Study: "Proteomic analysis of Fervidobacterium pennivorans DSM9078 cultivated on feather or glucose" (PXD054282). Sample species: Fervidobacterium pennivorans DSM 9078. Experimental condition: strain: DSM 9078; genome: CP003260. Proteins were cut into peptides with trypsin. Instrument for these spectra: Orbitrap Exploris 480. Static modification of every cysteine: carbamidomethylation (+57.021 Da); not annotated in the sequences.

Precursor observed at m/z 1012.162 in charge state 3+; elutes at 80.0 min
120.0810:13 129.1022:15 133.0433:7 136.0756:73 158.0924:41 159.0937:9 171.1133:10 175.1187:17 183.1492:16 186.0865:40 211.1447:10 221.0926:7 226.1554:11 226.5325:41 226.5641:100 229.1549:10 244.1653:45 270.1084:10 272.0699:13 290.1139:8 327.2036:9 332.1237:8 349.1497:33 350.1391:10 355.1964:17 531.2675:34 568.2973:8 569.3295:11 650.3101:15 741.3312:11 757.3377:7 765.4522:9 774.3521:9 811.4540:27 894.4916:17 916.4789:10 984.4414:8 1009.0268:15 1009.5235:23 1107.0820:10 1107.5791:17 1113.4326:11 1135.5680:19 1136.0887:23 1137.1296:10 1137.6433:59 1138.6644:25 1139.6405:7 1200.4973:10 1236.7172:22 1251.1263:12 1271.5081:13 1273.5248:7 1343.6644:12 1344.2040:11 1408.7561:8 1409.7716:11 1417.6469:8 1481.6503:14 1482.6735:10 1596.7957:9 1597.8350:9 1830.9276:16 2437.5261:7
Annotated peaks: 244.1653 = y2+; 811.4540 = y7+; 1137.6433 = y10+; 569.3295 = y10++; 1236.7172 = y11+; 1408.7561 = y13+; 1830.9276 = y17+; 1009.0268 = y18++; 1107.0820 = y20++; 1135.5680 = y21++; 1343.6644 = y25++; 186.0865 = b2+; 349.1497 = b3+; 129.1022 = y1-H2O+; 226.1554 = y2-H2O+; 355.1964 = y3-H2O+; 332.1237 = b3-NH3+; 1273.5248 = b12-H2O+; 158.0924 = a2+; 221.0926 = internal-YG; 327.2036 = internal-PTK; 568.2973 = internal-PELVE; 120.0810 = imm(F); 136.0756 = imm(Y); 159.0937 = imm(W); 1009.5235 = y18++ 13C; 1107.5791 = y20++ 13C; 1409.7716 = y13+ 13C
ID: NAYGETEGPVWSFSTGDVPTKPELVEPK, 0.90
Elemental formula: C137H204N32O46
Share of listed intensity explained: 52%
Bond coverage: 11 of 27
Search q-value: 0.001
From protein: Fibronectin type-III domain-containing protein (Ferpe_1845, H9UEF3)
Precursor neutral mass: 3033.464 Da
Order not fixed by the main ion series: N1-A2, G4-E7, P9-V10, S12-T15, G16-D17, P19-K21, P22-E26, P27-K28